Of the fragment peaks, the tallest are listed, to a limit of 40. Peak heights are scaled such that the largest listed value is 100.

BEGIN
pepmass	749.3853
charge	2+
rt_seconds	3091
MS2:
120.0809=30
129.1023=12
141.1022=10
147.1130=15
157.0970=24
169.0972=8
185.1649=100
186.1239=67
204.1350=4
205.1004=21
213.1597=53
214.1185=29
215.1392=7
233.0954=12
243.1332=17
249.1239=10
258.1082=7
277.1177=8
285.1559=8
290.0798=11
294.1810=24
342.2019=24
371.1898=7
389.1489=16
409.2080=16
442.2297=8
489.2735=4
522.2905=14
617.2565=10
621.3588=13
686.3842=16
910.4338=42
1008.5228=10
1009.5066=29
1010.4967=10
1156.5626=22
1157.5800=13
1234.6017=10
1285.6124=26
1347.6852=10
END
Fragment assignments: 185.1649 is a2; 213.1597 is b2; 910.4338 is y7; 120.0809 is imm F; 1009.5066 is y8; 1285.6124 is y10; 294.1810 is y2; 342.2019 is b3; 1156.5626 is y9; 243.1332 is int. IE; 409.2080 is y3; 389.1489 is int. VC[Carbamidomethyl]E; 147.1130 is y1; 522.2905 is y4; 621.3588 is y5; 129.1023 is y1-H2O; 290.0798 is int. C[Carbamidomethyl]E; 249.1239 is int. EF-CO; 277.1177 is int. EF; 215.1392 is int. IE-CO; 489.2735 is b4
ID: VIEFVC[Carbamidomethyl]EVLDFK (confidence 99%)
Modified residues: carbamidomethylation on C6 | Elemental formula: C70H108N14O20S | Theoretical neutral mass: 1496.7585 Da | Cleavages seen: 9 of 11 | Protein: Protein argonaute-2 (AGO2, Q9UKV8) | Neutral mass: 1496.756 Da

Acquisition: The sample was obtained from Homo sapiens. The sample: run type: fraction series; strain: Hep3B; material: cells; health: hepatocellular carcinoma; method: Q Exactive, data-dependent LC-MS/MS; fraction: fraction 16. Fragmented using HCD.